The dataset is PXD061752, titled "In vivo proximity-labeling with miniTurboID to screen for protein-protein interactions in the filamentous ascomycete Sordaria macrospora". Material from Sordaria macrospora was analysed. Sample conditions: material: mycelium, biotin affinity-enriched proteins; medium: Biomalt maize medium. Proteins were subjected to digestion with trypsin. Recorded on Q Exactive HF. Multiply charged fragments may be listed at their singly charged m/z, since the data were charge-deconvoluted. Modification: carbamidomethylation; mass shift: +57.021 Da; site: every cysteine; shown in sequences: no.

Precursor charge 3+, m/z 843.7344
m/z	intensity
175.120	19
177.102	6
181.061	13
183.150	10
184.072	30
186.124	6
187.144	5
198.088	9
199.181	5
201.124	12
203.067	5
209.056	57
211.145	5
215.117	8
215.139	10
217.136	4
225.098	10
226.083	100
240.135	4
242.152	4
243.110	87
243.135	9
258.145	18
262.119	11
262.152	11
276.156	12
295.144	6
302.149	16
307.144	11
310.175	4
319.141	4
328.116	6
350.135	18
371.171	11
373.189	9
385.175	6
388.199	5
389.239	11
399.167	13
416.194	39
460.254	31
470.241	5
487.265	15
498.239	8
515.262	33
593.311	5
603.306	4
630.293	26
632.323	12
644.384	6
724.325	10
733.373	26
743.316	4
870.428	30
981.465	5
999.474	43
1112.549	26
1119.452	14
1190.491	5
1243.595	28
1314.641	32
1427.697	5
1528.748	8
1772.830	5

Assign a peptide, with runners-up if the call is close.
- NQPGFNVDETLAMIEHTNELEK | near certain

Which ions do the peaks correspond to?
y2+ 276.156
y3+ 389.239
y5+ 632.323
y6+ 733.373
y7+ 870.428
y8+ 999.474
y9+ 1112.549
y10+ 1243.595
y11+ 1314.641
y12+ 1427.697
y13+ 1528.748
y15+ 1772.830
b2+ 243.110
y2-H2O+ 258.145
y8-H2O+ 981.465
b2-H2O+ 225.098
b2-NH3+ 226.083
a2+ 215.117
int(TL-CO) 187.144
int(TL) 215.139
int(IE) 243.135
int(FN) 262.119
int(PGF) 302.149
int(GFN) 319.141
int(PGFN) 416.194
int(PGFNV) 515.262